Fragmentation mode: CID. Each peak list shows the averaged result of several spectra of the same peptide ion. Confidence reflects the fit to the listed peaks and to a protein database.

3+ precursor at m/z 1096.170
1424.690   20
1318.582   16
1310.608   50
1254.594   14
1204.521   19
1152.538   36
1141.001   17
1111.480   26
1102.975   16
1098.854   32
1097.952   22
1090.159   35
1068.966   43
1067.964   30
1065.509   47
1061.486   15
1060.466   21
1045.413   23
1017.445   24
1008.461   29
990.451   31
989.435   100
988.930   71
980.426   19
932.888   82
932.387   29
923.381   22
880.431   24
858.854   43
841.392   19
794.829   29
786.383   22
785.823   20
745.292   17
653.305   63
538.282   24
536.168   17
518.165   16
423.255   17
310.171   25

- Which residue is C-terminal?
  K, that is, lysine.

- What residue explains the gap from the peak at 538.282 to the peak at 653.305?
  The match is aspartate (D): gap 115.023, residue mass 115.027.

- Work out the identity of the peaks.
    310.17 y2
  423.26 y3
  518.17 b5-H2O
  536.17 b5
  538.28 y4
  653.31 y5
  745.29 b13++
  785.82 b14-H2O++
  794.83 b14++
  841.39 y15-NH3++
  858.85 b15++
  880.43 y7
  923.38 b16-H2O++
  932.39 b16++
  980.43 b17-NH3++
  988.93 b17++
  989.44 b17++ isotope
  1017.45 b18++
  1045.41 b9
  1065.51 y9
  1067.96 b19++
  1090.16 precursor-H2O+++
  1102.98 b20-NH3++
  1111.48 b20++
  1152.54 y10
  1310.61 y12

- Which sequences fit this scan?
  SSC[+57.0215]SNPHQFELDSVQFLGTSGQNIDDLYK
Confidence: 99%

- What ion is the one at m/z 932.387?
  m/z 932.387 is b16++: the first 16 residues (SSCSNPHQFELDSVQF), charge 2+.

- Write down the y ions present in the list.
  y2, y3, y4, y5, y7, y9, y10 and y12.